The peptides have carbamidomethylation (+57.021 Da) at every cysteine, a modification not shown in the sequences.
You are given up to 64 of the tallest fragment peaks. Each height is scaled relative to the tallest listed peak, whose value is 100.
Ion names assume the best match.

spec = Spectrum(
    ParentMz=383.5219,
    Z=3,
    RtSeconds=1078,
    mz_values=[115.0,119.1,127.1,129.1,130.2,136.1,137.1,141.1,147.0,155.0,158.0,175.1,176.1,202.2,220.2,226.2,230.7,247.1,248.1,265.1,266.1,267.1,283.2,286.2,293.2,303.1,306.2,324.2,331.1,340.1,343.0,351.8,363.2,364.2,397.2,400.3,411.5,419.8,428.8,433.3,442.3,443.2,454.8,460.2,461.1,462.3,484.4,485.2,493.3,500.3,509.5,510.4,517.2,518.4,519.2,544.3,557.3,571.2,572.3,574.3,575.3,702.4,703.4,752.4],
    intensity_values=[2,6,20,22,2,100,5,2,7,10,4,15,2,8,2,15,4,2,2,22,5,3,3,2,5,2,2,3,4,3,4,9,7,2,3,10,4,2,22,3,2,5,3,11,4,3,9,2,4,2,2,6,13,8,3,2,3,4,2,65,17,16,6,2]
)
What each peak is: y1+ +R = 175.1, y2+ +M = 306.2, y3+ +G = 363.2, y4+ +P = 460.2, y5+ +G = 517.2, y6+ +G = 574.3, y7+ +K = 702.4, y7++ = 351.8, y8++ +P = 400.3, y9++ +G = 428.8, y10++ +E = 493.3, b2+ +YE = 293.2, y1-NH3+ = 158.0, y4-NH3+ = 443.2, y10-H2O++ = 484.4, a2+ = 265.1, imm(Y) = 136.1, y3+ iso1 = 364.2, y4+ iso1 = 461.1, y7+ iso1 = 703.4
Interpretation: YEGPKGGPGMR
How sure: 99%
Formula: C49H77N15O15S
Error: -0.5 ppm
Neutral mass: 1147.544 Da

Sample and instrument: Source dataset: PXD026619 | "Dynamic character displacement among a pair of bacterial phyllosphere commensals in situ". Species in the dataset: Rhizobium sp. Leaf68 and Sphingomonas sp. Leaf257. Enzyme: trypsin. Spectra were recorded on Orbitrap Fusion using HCD fragmentation. Expect fragment mass errors of up to 0.5 m/z.